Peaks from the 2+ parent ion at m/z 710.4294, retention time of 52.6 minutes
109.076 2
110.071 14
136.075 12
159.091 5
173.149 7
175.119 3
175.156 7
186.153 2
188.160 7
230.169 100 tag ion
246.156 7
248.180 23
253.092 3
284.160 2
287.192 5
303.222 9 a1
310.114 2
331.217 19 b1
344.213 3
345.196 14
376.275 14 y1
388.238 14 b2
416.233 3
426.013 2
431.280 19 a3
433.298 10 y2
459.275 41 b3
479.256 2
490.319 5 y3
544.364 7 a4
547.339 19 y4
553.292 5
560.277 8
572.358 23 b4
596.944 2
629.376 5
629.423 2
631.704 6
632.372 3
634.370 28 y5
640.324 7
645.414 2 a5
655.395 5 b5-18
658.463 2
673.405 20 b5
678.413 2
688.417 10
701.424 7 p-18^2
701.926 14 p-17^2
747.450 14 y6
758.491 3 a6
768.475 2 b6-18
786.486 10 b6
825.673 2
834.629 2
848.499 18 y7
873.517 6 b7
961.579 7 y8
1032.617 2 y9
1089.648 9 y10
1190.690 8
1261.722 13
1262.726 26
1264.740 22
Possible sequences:
#1 [TMT6plex]-TGALTLSGGGK[TMT6plex]: very high
Mods: a TMT 6/10/11-plex tag on the N-terminus and a TMT 6/10/11-plex tag on K11
Theoretical neutral mass: 1418.8499 Da
Mass error: -4.0 ppm
Matched intensity: 63%
Bonds covered: 10 of 10
Protein's organism: Mus musculus
Order taken from the database: none

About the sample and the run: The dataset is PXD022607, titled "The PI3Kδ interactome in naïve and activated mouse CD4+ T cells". This one is from Mus musculus. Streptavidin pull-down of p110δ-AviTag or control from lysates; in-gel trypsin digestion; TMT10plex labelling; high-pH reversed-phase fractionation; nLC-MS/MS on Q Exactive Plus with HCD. Protease: trypsin. Which instrument and fragmentation? Q Exactive Plus and HCD.